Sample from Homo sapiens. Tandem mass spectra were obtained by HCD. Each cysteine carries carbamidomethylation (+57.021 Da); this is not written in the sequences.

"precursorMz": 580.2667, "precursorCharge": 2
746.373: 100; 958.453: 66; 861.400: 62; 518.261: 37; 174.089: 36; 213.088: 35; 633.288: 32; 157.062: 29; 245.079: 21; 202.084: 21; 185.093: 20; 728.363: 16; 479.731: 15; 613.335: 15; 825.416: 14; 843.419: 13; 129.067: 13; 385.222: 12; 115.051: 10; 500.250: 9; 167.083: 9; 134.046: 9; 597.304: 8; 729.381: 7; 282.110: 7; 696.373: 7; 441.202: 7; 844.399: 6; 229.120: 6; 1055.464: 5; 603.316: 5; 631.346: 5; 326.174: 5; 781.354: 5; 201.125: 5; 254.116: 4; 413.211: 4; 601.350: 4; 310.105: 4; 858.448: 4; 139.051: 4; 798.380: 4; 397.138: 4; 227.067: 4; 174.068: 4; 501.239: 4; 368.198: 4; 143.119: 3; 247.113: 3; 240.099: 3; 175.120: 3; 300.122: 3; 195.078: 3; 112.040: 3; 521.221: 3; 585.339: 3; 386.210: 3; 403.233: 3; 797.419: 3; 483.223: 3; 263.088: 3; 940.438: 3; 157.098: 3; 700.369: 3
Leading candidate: NSPDLDRVED [0.99]
Mods: none
Elemental formula: C46H74N14O21
Theoretical neutral mass: 1158.5153 Da
Precursor mass error: +3.1 ppm
Cleavages seen: 8 of 9
Species: Homo sapiens
Observed mass: 1158.519 Da
Peaks accounted for:
mz,ion
134.046,y1
157.098,int SP-28
167.083,int SP-18
174.089,a2
185.093,int SP
201.125,int DL-28
202.084,b2
213.088,int PD
229.120,int DL
245.079,y2-18
263.088,y2
282.110,b3-17
300.122,int SPD
326.174,int PDL
385.222,int LDR
397.138,b4-17
441.202,int PDLD
479.731,y8(2+)
500.250,y4-18
501.239,y4-17
518.261,y4
597.304,int PDLDR
633.288,y5
696.373,int PDLDRV
728.363,y6-18
746.373,y6
781.354,b7-17
798.380,b7
861.400,y7
940.438,y8-18
958.453,y8